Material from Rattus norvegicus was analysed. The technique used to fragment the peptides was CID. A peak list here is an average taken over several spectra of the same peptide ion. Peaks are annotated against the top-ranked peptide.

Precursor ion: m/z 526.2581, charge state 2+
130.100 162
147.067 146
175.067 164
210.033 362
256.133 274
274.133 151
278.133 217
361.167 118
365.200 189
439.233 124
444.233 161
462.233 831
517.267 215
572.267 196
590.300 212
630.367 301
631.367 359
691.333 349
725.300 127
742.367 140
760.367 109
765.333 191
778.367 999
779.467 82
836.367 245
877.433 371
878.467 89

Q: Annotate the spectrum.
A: 691.333 (y6); 778.367 (y7 +S); 877.433 (y8 +V); 439.233 (y8(2+)); 175.067 (b2 +SS); 274.133 (b3 +V); 361.167 (b4 +S); 462.233 (b5 +T); 590.300 (b6 +Q); 444.233 (y4-H2O); 760.367 (y7-H2O); 256.133 (b3-H2O); 572.267 (b6-H2O); 517.267 (precursor-H2O(2+))

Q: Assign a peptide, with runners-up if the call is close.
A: SSVSTQPSMK (confidence 99%)

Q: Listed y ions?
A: y6, y7 and y8.

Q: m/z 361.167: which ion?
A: m/z 361.167 represents b4, namely the first 4 residues (SSVS), charge 1+.

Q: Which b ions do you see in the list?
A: b2, b3, b4, b5 and b6.

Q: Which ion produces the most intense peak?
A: At m/z 778.367 the ion is y7, which denotes the last 7 residues (STQPSMK), charge 1+.